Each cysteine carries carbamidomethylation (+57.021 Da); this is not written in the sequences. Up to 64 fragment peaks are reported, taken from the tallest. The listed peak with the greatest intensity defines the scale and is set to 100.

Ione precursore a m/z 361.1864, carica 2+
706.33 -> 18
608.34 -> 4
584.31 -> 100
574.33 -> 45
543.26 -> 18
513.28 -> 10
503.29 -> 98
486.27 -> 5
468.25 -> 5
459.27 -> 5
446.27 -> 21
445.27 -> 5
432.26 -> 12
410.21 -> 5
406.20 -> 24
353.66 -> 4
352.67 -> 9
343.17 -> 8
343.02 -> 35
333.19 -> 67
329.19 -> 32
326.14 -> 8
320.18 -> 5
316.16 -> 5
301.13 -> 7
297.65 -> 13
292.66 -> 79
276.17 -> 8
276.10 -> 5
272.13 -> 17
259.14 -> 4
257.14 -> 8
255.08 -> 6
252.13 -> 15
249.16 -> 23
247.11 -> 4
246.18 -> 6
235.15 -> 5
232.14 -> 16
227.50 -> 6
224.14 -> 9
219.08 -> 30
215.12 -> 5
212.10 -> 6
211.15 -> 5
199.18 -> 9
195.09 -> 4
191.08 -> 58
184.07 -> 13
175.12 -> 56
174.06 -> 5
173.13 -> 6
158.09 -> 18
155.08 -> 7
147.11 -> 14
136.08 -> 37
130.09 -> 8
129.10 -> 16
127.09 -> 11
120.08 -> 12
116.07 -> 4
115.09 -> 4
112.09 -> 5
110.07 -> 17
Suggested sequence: M(ox)AGIGTR
Assignment confidence: near certain, 99%
Modifications: oxidation on M1; Molecular formula: C28H52N10O10S; Calculated monoisotopic mass: 720.3589 Da; Error: -0.8 ppm; Bonds covered: 6 of 6; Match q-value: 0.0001; Organism: Bos taurus; Neutral mass: 720.358 Da; Stretches of unproven order: none
Marked peaks:
706.33 -> 18 (unknown)
608.34 -> 4 (unknown)
584.31 -> 100 (unknown)
574.33 -> 45 (y6)
543.26 -> 18 (unknown)
513.28 -> 10 (unknown)
503.29 -> 98 (y5)
486.27 -> 5 (y5-NH3)
468.25 -> 5 (unknown)
459.27 -> 5 (unknown)
446.27 -> 21 (y4)
445.27 -> 5 (unknown)
432.26 -> 12 (unknown)
410.21 -> 5 (unknown)
406.20 -> 24 (unknown)
353.66 -> 4 (unknown)
352.67 -> 9 (p-NH3++)
343.17 -> 8 (unknown)
343.02 -> 35 (unknown)
333.19 -> 67 (y3)
329.19 -> 32 (p-CH4SO++)
326.14 -> 8 (unknown)
320.18 -> 5 (unknown)
316.16 -> 5 (y3-NH3)
301.13 -> 7 (unknown)
297.65 -> 13 (unknown)
292.66 -> 79 (unknown)
276.17 -> 8 (y2)
276.10 -> 5 (b3)
272.13 -> 17 (unknown)
259.14 -> 4 (y2-NH3)
257.14 -> 8 (unknown)
255.08 -> 6 (unknown)
252.13 -> 15 (unknown)
249.16 -> 23 (unknown)
247.11 -> 4 (unknown)
246.18 -> 6 (unknown)
235.15 -> 5 (unknown)
232.14 -> 16 (unknown)
227.50 -> 6 (unknown)
224.14 -> 9 (unknown)
219.08 -> 30 (b2)
215.12 -> 5 (unknown)
212.10 -> 6 (b3-CH4SO)
211.15 -> 5 (unknown)
199.18 -> 9 (unknown)
195.09 -> 4 (unknown)
191.08 -> 58 (a2)
184.07 -> 13 (unknown)
175.12 -> 56 (y1)
174.06 -> 5 (unknown)
173.13 -> 6 (unknown)
158.09 -> 18 (y1-NH3)
155.08 -> 7 (b2-CH4SO)
147.11 -> 14 (unknown)
136.08 -> 37 (unknown)
130.09 -> 8 (unknown)
129.10 -> 16 (unknown)
127.09 -> 11 (unknown)
120.08 -> 12 (unknown)
116.07 -> 4 (unknown)
115.09 -> 4 (unknown)
112.09 -> 5 (immonium R-NH3)
110.07 -> 17 (unknown)

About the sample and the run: The sample comes from Bos taurus. Sample conditions: strain: Holstein; material: rumen epithelium. Digestion of the proteins employed trypsin. Measured on Q Exactive HF (HCD).